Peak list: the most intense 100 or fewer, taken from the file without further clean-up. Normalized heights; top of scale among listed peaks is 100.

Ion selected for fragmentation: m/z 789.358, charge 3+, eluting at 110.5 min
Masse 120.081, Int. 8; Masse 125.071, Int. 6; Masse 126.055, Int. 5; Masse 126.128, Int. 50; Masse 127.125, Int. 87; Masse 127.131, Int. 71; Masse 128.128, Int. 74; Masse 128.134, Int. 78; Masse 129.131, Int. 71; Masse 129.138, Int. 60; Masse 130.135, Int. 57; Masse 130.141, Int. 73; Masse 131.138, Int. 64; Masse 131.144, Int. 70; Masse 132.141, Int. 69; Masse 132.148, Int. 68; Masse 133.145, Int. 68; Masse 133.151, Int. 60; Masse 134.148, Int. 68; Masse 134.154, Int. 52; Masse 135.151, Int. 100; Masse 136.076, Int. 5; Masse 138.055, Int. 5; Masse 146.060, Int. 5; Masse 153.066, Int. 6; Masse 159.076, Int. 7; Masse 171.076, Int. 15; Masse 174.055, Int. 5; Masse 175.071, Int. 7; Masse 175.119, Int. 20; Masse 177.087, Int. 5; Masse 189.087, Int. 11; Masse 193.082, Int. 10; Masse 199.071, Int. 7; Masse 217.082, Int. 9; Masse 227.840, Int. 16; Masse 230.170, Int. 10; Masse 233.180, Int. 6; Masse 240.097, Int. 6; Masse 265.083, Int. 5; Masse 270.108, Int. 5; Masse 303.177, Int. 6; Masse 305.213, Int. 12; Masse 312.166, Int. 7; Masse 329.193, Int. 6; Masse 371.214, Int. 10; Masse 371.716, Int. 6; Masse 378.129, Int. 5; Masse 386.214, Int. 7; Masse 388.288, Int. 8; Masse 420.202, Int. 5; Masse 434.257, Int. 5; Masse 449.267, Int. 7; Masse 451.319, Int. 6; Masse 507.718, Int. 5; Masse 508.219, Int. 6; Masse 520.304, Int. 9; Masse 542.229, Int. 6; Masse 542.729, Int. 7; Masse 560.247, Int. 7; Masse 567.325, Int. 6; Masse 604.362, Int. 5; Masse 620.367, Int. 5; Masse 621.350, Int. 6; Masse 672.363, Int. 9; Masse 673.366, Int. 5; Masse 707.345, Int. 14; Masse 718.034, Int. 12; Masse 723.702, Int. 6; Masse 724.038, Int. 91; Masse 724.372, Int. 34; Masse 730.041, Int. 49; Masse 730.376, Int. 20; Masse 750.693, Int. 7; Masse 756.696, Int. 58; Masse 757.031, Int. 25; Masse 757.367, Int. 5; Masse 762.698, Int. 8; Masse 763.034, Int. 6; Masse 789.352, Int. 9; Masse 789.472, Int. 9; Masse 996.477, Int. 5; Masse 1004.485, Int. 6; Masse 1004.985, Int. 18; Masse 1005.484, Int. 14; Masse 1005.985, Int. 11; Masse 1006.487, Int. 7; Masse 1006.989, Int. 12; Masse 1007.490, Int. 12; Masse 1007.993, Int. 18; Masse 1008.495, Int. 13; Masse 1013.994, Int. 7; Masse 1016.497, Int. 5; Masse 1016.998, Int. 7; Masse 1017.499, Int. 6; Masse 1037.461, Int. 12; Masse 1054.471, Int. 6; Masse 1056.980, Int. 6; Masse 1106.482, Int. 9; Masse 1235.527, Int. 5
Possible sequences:
  [TMTpro]-EK[TMTpro]S[Phospho]ES[Phospho]GGSEYGTGPGR: firm
Chemical formula: C80[13C]14H152N22[15N]4O40P2 | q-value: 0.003 | From protein: Chromodomain-helicase-DNA-binding protein 3 (CHD3, Q12873) | Protein positions: 86-101 | Protein's organism: Homo sapiens | Measured neutral mass: 2365.052 Da | Order not shown by the fragments: K2-S5, G6-E9, Y10-T12, P14-G15
Annotated peaks: tag reporter (135.151), tag reporter (127.125), tag reporter (128.134), tag reporter (128.128), tag reporter (130.141), tag reporter (127.131), tag reporter (129.131), tag reporter (131.144), tag reporter (132.141), tag reporter (132.148), tag reporter (134.148), tag reporter (133.145), tag reporter (131.138), tag reporter (129.138), tag reporter (133.151), precursor-H3PO4+++ (756.696), tag reporter (130.135), tag reporter (134.154), tag reporter (126.128), precursor-H3PO4+++ 13C (757.031), y1 (175.119), y7 (707.345), cleaved tag (305.213), y11 (1037.461), precursor+++ (789.352), y12-H3PO4 (1106.482), y3-NH3 (312.166), y4 (386.214), y3 (329.193), precursor-H3PO4+++ 13C2 (757.367), b1 (434.257), y13-H3PO4 (1235.527), Y immonium (136.076)

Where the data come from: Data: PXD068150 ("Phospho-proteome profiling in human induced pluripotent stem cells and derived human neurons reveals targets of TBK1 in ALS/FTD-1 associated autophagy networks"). Source organism: Homo sapiens. Proteins were proteolysed with trypsin. Precursors were fragmented using HCD.